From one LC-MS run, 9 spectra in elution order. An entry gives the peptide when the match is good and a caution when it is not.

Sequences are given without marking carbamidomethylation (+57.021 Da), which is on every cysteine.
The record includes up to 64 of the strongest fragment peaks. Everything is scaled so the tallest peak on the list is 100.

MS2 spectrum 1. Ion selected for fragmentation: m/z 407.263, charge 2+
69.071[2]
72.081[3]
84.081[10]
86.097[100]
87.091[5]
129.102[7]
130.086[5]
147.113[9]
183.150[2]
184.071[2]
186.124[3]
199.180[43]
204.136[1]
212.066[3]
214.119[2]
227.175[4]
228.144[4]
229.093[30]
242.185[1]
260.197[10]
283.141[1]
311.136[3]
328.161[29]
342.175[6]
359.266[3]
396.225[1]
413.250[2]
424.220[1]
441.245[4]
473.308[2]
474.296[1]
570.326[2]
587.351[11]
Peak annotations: {"Imm-L/I": 86.10, "a2": 199.18, "internal NN": 229.09, "internal NNV": 328.16, "y5": 587.35, "Imm-K-NH3": 84.08, "y2": 260.20, "y1": 147.11, "y1-H2O": 129.10, "internal INN": 342.18, "y1-NH3": 130.09, "b2": 227.18, "internal INNV": 441.25, "y3": 359.27, "internal NV-CO": 186.12, "Imm-V": 72.08, "internal NV": 214.12, "y5-NH3": 570.33, "y4": 473.31, "y2-H2O": 242.19}
Proposed sequence: LINNVIK
P(correct): 99%
Calculated mass: 812.5120 Da | Neutral mass: 812.511 Da

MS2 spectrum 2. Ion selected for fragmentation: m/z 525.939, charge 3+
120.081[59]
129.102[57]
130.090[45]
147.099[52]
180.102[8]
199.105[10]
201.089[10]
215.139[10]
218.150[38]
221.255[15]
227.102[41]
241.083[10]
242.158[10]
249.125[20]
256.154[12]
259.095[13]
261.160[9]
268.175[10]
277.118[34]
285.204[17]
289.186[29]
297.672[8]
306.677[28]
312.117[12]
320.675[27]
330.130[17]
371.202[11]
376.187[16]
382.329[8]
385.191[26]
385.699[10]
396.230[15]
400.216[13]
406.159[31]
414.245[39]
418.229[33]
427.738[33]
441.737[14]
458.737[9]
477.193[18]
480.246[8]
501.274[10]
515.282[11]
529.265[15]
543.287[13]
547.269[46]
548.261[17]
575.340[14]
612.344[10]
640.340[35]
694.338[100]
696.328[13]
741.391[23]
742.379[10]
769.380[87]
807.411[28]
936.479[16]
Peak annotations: {"y6": 694.34, "b6": 769.38, "Imm-F": 120.08, "y1-H2O": 129.10, "y5": 547.27, "internal EP": 227.10, "b3": 414.25, "y2": 218.15, "b5": 640.34, "internal FE": 277.12, "y4": 418.23, "internal FEE": 406.16, "y3": 289.19, "y7": 807.41, "b5^2": 320.68, "b6^2": 385.19, "a6": 741.39, "internal FE-CO": 249.13, "internal EEA": 330.13, "b2": 285.20, "b6-H2O^2": 376.19, "y8": 936.48, "b3-H2O": 396.23, "y5-H2O": 529.27, "b7^2": 441.74, "y4-H2O": 400.22, "b4^2": 256.15, "internal EEA-H2O": 312.12, "internal EA": 201.09, "a5": 612.34, "b2-NH3": 268.18, "internal IF": 261.16}
Proposed sequence: RKEPEEIFEEAAK
P(correct): 99%
Calculated mass: 1574.7940 Da | Neutral mass: 1574.795 Da

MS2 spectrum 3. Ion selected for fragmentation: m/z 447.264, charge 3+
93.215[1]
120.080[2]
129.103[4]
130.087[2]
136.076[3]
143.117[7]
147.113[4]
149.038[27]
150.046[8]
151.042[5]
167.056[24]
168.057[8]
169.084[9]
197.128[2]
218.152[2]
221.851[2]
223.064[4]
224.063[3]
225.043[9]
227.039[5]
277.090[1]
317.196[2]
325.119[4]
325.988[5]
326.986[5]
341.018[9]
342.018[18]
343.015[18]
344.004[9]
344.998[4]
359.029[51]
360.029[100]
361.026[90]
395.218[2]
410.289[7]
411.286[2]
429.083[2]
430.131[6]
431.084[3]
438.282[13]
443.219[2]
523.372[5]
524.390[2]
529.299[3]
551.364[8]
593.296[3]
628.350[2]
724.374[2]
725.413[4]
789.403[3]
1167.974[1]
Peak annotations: {"b4": 438.28, "b5": 551.36, "a4": 410.29, "a5": 523.37, "y1-H2O": 129.10, "y1": 147.11, "y7": 789.40, "y5-CH4SO": 529.30, "y5": 593.30, "y2": 218.15, "y1-NH3": 130.09, "y7^2": 395.22}
Proposed sequence: RPAILPVVM[Oxidation]EAK
P(correct): 90%
Calculated mass: 1338.7693 Da | Neutral mass: 1338.770 Da

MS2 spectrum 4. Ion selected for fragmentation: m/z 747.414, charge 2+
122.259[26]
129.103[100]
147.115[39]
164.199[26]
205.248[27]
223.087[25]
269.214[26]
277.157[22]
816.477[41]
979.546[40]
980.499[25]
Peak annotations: {"y1-H2O": 129.10, "y7": 816.48, "y8": 979.55, "y1": 147.12}
Proposed sequence: KSDALYLVQESIK
P(correct): 90%
Calculated mass: 1492.8137 Da | Neutral mass: 1492.813 Da

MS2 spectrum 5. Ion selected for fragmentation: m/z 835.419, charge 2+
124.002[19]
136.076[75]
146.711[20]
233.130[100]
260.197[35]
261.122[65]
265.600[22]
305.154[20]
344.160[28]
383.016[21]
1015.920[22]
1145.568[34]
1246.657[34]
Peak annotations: {"a2": 233.13, "Imm-Y": 136.08, "b2": 261.12, "y2": 260.20, "y12": 1246.66}
Proposed sequence: YPYTIDVTGEVGDLK
P(correct): 60%
Neutral mass: 1668.823 Da

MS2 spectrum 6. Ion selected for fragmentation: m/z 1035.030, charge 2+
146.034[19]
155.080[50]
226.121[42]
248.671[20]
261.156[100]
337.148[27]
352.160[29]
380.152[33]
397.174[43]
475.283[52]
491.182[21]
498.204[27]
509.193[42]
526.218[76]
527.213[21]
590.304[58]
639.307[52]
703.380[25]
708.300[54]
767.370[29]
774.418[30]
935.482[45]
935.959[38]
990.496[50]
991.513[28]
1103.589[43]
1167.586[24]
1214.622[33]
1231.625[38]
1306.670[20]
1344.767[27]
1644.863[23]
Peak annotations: {"y2": 261.16, "y5": 590.30, "b8-NH3": 708.30, "y4": 475.28, "y9": 990.50, "y18^2": 935.48, "y10": 1103.59, "y11-NH3": 1214.62, "b4-NH3": 337.15, "y15": 1644.86}
Proposed sequence: QAPGAGNEIQLTDAIDTLNK
P(correct): 90%
Calculated mass: 2068.0437 Da | Neutral mass: 2068.045 Da

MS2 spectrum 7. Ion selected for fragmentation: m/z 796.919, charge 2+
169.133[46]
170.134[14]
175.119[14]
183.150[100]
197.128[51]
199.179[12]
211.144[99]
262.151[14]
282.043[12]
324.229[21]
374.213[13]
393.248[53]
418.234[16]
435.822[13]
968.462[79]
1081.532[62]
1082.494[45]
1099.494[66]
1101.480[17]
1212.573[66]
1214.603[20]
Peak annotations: {"y9": 968.46, "y10": 1099.49, "y11": 1212.57, "y10-NH3": 1082.49, "internal PII": 324.23, "b12-H2O": 1214.60, "y4": 418.23, "y2": 262.15, "y1": 175.12}
Proposed sequence: AVPIIMGCYGIGVSR
P(correct): 90%
Calculated mass: 1591.8215 Da | Neutral mass: 1591.823 Da

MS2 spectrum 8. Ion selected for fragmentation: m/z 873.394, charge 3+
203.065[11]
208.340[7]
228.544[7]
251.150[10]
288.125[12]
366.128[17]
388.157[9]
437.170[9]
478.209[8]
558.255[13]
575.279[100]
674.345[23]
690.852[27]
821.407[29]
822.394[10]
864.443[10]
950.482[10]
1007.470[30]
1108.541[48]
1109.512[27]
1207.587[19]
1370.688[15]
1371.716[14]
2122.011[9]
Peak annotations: {"y5": 575.28, "y10": 1108.54, "y9": 1007.47, "y7": 821.41, "y6": 674.35, "y11": 1207.59, "b3": 366.13, "y5-NH3": 558.26, "b2": 203.07, "b4": 437.17}
Proposed sequence: SDYANGSYFDKYVTGEFVPTSDR
P(correct): 90%
Calculated mass: 2617.1609 Da | Neutral mass: 2617.160 Da

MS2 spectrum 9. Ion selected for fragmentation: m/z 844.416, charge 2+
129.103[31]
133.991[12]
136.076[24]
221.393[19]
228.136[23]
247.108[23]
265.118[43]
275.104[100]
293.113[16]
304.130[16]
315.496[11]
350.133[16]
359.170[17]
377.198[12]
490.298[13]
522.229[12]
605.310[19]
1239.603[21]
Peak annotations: {"b2-H2O": 275.10, "a2": 265.12, "y1-H2O": 129.10, "Imm-Y": 136.08, "y10": 1239.60, "y5": 605.31, "internal PFN": 359.17, "b2": 293.11, "b3": 350.13, "y3": 377.20, "internal PFNY": 522.23}
Proposed sequence: EYGVPFNYIDITEK
P(correct): 90%
Calculated mass: 1686.8141 Da | Neutral mass: 1686.817 Da

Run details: The study's record names Streptococcus pneumoniae TIGR4 and Streptococcus pneumoniae D39. Conditions of this sample: strain: TIGR4; genotype: wild type; material: cell lysate; extract: size-exclusion fractions 4-5, >10 kDa, SDS-PAGE band. The protein sample was treated with trypsin for digestion. Recorded on Q Exactive HF.